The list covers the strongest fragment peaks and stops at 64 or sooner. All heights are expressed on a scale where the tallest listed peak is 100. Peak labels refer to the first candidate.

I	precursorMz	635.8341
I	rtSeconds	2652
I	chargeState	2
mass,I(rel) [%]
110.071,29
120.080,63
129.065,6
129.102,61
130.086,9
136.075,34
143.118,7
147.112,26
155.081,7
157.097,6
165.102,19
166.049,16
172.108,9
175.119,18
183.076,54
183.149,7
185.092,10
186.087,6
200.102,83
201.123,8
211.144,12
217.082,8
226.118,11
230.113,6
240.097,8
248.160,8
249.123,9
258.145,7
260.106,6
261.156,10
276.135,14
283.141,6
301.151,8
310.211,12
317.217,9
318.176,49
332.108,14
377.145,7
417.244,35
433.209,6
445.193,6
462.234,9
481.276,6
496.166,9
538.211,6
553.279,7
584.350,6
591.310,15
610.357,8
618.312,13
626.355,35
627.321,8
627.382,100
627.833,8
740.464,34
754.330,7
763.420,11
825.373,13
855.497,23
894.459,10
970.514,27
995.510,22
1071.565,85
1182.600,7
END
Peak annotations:
y1-H2O 129.102
y1-NH3 130.086
y1 147.112
internal VG 157.097
a2 172.108
b2-NH3 183.076
internal LP-CO 183.149
b2 200.102
internal LP 211.144
internal TD 217.082
internal QT 230.113
y2 261.156
b3-H2O 283.141
b3 301.151
internal PLV 310.211
y3 318.176
internal TDD 332.108
y4 417.244
internal TDDL 445.193
internal PLVGN 481.276
y11-H2O^2 591.310
y6-NH3 610.357
parent-NH3^2 627.321
y6 627.382
y7 740.464
y8 855.497
y9 970.514
y10 1071.565
y11-NH3 1182.600
Proposed sequence: AQTDDLPLVGNK - high
Theoretical neutral mass: 1269.6565 Da; Cleavages seen: 9 of 11; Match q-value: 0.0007; Precursor neutral mass: 1269.654 Da; Residues the ladder does not order: A1-Q2, P7-L8

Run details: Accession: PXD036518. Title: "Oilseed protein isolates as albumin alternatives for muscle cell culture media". The study tests bulk oilseed protein isolates from rapeseed, cottonseed and soybean as cheap replacements for recombinant albumin in serum-free media for bovine muscle stem cells. The isolates were characterized by shotgun proteomics to relate their protein composition to their function in culture. Experimental condition: organism: Brassica napus; material: rapeseed protein isolate; extract: alkaline extraction, acid precipitation, soluble at pH 7.2, ultrafiltration 3 kDa. Protease used: trypsin. Mass spectrometer: Orbitrap Exploris 480. Fragmentation method: HCD.